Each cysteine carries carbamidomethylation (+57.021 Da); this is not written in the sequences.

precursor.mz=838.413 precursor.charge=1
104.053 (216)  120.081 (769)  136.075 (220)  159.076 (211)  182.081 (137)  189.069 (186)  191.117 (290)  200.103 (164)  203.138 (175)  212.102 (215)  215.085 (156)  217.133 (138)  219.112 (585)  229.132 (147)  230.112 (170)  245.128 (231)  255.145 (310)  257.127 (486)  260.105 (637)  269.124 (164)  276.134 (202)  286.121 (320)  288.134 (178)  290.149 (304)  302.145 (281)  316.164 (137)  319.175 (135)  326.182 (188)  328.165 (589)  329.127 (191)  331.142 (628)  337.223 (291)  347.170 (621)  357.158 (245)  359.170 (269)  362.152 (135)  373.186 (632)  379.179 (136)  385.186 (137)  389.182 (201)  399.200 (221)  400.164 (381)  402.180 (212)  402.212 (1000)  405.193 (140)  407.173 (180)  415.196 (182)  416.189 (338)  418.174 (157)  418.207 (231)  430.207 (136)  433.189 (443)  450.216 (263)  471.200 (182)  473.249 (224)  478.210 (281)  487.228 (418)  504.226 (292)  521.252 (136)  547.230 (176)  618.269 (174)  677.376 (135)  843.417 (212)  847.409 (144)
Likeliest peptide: AFAGAMSLA, probability 50%; FAAGMASAL, probability 35%
Precursor neutral mass: 837.406 Da
Fragment annotation, taking the likeliest candidate: 120.081: imm(F); 347.170: b4; 219.112: b2; 290.149: b3; 191.117: a2; 418.207: b5; 104.053: imm(M); 203.138: y2; 618.269: b7-H2O; 319.175: a4

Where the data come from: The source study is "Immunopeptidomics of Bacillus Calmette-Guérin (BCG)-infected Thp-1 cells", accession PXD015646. The sample: organism: Homo sapiens infected with Mycobacterium bovis BCG; strain: THP-1; material: macrophage-like cells (PMA-differentiated); treatment: infection with BCG-GFP; extract: HLA class I-bound peptides (W6/32 immunoprecipitation); fraction: pooled odd HPLC fractions. Prep note: protease digestion skipped. Run on Orbitrap Fusion Lumos.